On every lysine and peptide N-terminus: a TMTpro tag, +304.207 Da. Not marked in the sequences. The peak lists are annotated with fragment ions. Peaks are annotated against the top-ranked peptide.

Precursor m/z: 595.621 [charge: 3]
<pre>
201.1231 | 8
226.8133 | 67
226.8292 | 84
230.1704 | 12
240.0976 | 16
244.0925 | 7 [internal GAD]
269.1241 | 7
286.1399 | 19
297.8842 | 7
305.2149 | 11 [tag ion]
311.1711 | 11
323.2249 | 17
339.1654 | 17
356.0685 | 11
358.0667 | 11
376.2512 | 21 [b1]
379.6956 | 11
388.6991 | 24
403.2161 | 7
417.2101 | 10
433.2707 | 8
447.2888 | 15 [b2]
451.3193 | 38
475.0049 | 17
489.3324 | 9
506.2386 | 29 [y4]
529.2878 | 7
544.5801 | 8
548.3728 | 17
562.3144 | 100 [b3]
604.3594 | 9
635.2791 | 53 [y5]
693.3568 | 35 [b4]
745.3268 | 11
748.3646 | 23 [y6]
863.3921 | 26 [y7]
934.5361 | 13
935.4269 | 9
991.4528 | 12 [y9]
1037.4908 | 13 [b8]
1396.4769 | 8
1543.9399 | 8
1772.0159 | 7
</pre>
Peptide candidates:
#1 AADMTGADIEAMT(fo)R - very likely
Monoisotopic mass: 1783.8405 Da | Matched intensity: 40% | Neutral mass: 1783.841 Da | Order not fixed by the main ion series: G6-A7, A11-R14

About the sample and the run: Enzyme: trypsin. The mass spectrometer used for acquisition was Orbitrap Fusion Lumos.